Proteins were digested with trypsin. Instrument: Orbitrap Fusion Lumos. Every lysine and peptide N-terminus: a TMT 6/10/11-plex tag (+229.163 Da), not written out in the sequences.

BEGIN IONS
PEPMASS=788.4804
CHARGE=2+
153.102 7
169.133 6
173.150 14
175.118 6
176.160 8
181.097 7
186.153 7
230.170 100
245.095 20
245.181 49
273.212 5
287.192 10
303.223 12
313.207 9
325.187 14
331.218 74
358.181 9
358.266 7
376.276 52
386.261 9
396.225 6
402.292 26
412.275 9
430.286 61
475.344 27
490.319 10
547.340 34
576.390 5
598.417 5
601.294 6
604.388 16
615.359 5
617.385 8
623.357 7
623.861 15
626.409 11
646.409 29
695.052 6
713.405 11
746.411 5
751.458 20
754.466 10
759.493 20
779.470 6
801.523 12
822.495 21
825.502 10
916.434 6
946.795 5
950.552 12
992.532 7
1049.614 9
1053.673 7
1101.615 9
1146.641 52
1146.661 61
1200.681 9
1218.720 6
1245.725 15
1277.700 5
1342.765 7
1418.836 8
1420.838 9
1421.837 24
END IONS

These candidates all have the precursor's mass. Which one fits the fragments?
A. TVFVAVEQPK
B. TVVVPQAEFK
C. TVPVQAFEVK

Answer: C
Compare the matched b and y ions: 6 for A, 6 for B and 15 for C.

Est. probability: 99%
Assignments: 230.170 tag ion, 303.223 a1, 325.187 PVQ internal, 331.218 b1, 358.266 y1-18, 376.276 y1, 396.225 PVQA internal, 402.292 a2, 412.275 b2-18, 430.286 b2, 475.344 y2, 598.417 a4, 604.388 y3, 626.409 b4, 751.458 y4, 754.466 b5, 779.470 precursor-18^2, 822.495 y5, 825.502 b6, 950.552 y6, 1049.614 y7, 1101.615 b8, 1146.661 y8, 1200.681 b9